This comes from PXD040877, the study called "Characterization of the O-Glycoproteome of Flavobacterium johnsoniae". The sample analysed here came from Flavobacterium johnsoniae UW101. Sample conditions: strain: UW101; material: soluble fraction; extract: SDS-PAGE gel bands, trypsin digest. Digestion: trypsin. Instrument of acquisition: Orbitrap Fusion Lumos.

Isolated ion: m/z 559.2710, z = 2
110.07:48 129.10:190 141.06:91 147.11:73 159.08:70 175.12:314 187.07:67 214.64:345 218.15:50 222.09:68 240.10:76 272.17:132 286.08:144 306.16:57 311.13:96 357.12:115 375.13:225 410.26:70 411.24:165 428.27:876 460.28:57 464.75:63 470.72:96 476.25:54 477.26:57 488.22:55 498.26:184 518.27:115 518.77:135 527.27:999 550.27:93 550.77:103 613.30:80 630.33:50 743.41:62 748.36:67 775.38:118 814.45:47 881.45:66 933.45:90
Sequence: (+42.01)-M(+15.99)NALSDPRR (0.90)
Modified residues: acetylation on the N-terminus and oxidation on M1 | Calculated monoisotopic mass: 1116.5346 Da | Explained intensity: 62% | Bonds covered: 6 of 8 | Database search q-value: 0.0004 | Protein: RagB/SusD domain protein (Fjoh_0404, A5FMX2) | Neutral mass: 1116.527 Da
Marked peaks:
527.27: prec-CH4SO++
428.27: y3
175.12: y1
375.13: b3
411.24: y3-NH3
286.08: b2-H2O
357.12: b3-H2O
550.77: prec-H2O++ 13C
311.13: b3-CH4SO
550.27: prec-H2O++
613.30: y5-NH3
240.10: b2-CH4SO
410.26: y3-H2O
464.75: y8++
743.41: y6
488.22: b4
630.33: y5
814.45: y7